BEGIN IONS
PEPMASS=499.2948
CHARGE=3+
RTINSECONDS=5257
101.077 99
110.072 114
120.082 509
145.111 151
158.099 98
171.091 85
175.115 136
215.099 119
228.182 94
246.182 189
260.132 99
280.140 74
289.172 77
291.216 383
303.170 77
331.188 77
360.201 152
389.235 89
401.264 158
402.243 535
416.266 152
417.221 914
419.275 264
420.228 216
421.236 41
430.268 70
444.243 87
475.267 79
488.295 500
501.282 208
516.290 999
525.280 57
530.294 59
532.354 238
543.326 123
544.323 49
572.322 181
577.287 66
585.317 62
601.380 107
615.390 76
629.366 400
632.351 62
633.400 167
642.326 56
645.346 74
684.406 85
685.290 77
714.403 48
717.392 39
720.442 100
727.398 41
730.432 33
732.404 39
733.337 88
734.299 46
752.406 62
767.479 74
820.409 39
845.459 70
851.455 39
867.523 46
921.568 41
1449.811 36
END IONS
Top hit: [+144.1021]-ASGGVIFSTIQK[+144.1021] [weak, 50%] / [+144.1021]-ASGGVLFSTIQK[+144.1021] [weak, 50%]
These differ only by I and L, which have the same mass.
Measured neutral mass: 1494.863 Da
Identified fragments, assuming the first: F immonium 120.082; cleaved tag 145.111; y1 291.216; b3 360.201; y2-H2O 401.264; y2-NH3 402.243; b4 417.221; y2 419.275; a5 488.295; b5 516.290; y3 532.354; a6 601.380; y4-H2O 615.390; b6 629.366; y11-NH3²⁺ 632.351; y4 633.400; y5 720.442; b8-H2O 845.459; y6 867.523

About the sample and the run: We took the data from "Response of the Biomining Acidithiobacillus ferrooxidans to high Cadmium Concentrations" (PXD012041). Origin (species): Acidithiobacillus ferrooxidans ATCC 53993. Sample details: strain: ATCC 53993; material: cells; itraq mix: control (114), adapted to 100 mM CdSO4 (115), 60 min shock in 75 mM CdSO4 (116). Protein cleavage by trypsin. The measurements were made on TripleTOF 5600.